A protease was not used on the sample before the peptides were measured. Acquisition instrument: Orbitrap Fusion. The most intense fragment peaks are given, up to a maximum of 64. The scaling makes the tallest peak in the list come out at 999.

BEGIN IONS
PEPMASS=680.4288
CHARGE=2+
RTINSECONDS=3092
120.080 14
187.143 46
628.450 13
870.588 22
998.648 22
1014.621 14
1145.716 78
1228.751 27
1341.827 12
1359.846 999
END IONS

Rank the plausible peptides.
TIFQNKKRVLL, 99%

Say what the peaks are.
- immonium F, 120.08
- a2, 187.14
- y5, 628.45
- y7, 870.59
- y8, 998.65
- y9, 1145.72
- b10, 1228.75
- precursor, 1359.85

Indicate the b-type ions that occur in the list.
b10.

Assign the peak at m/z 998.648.
The signal at m/z 998.648 corresponds to y8, namely the last 8 residues (QNKKRVLL), charge 1+.

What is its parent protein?
Small ribosomal subunit protein uS17 (RPS11, P62280), residues 15 to 25.

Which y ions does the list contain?
y5, y7, y8 and y9.